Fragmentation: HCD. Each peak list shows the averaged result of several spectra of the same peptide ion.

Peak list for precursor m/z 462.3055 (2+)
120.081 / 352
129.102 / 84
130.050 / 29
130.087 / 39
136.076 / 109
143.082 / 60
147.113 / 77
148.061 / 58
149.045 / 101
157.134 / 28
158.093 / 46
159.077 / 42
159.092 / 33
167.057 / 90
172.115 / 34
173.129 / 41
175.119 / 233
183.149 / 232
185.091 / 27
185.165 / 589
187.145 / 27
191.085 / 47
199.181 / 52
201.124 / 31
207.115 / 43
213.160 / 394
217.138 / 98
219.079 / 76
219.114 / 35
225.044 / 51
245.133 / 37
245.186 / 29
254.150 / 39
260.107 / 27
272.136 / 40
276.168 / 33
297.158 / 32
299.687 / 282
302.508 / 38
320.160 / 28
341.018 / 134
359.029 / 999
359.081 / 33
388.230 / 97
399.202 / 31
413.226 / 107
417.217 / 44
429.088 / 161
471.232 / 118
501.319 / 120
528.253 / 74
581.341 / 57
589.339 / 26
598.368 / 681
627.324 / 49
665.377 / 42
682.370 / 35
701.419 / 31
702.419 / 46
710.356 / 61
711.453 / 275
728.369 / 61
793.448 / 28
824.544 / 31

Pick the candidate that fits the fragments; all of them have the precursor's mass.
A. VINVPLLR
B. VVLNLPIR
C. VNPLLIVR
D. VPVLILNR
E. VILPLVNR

E. Tally of matched b and y ions: 4 for A, 2 for B, 2 for C, 2 for D and 8 for E.

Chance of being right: 0.99
Peak assignments: 175.119 [y(1)], 388.230 [y(3)], 501.319 [y(4)], 598.368 [y(5)], 299.687 [y(5)++], 711.453 [y(6)], 824.544 [y(7)], 213.160 [b(2)], 158.093 [y(1)-NH3], 272.136 [y(2)-NH3], 581.341 [y(5)-NH3], 185.165 [a(2)]